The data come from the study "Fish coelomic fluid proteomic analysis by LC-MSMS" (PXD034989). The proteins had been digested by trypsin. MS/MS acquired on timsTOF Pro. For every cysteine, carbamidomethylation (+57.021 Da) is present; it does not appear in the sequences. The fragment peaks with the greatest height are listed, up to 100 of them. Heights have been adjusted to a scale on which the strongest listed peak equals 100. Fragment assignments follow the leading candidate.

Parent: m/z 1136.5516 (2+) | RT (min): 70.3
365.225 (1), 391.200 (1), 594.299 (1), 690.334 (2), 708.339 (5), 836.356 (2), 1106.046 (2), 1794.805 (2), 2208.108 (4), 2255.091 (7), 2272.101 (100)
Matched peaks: y3 +AFK (365.23), b5 (594.30), b6 +N (708.34), b16 (1794.81), b6-H2O (690.33), p (2272.10)
ID: NQHLTNPYSVAM[Oxidation]TSYALAFK (confidence 60%)
Observed mass: 2271.089 Da